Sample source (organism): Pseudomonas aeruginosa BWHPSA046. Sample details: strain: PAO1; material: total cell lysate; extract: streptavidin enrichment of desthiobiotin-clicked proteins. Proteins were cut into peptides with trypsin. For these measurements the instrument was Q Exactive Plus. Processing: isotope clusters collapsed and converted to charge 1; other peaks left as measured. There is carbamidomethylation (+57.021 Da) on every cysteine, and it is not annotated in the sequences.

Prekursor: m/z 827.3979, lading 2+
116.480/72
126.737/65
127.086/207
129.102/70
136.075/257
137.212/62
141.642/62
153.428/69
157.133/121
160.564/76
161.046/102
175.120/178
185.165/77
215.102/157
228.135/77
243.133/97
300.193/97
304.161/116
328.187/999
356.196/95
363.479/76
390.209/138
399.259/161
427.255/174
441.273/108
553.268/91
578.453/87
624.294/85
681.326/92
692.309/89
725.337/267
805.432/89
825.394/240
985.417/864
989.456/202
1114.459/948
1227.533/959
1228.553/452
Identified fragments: 328.187 is b(3), 1227.533 is y(10), 1114.459 is y(9), 985.417 is y(8), 136.075 is Imm-Y, 825.394 is y(7), 175.120 is y(1), 427.255 is b(4), 399.259 is a(4), 215.102 is b(2), 390.209 is y(3), 441.273 is internal DLVL, 300.193 is a(3), 243.133 is internal LE, 681.326 is y(5), 553.268 is y(4)
Putative IDs:
1) VDLVLECSGQYTNR, probability 99%
Mods: only the fixed ones
Theoretical neutral mass: 1652.7828 Da
Precursor mass error: -1.0 ppm
Share of listed intensity explained: 68%
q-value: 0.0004